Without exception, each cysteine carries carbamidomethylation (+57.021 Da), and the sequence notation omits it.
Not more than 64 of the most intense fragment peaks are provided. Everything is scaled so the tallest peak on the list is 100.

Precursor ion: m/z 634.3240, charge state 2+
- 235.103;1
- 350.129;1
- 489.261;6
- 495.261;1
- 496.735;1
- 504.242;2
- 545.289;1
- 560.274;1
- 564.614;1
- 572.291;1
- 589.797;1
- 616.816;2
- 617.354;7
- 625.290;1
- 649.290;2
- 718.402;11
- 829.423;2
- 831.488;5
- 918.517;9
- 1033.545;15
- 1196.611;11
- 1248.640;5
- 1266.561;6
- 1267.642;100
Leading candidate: AYDSLTKGEGVK
How sure: 0.99
Modifications: none
Formula: C55H90N14O20
Calculated mass: 1266.6456 Da
Matched intensity: 86%
Cleavages seen: 7 of 11
Observed mass: 1266.633 Da
Order not shown by the fragments: G8-K12
Fragment assignments: 235.103 -> b2 | 350.129 -> b3 | 489.261 -> y5 | 589.797 -> y11-H2O²⁺ | 617.354 -> y6 | 718.402 -> y7 | 831.488 -> y8 | 918.517 -> y9 | 1033.545 -> y10 | 1196.611 -> y11 | 1267.642 -> parent

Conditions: The digestion used trypsin.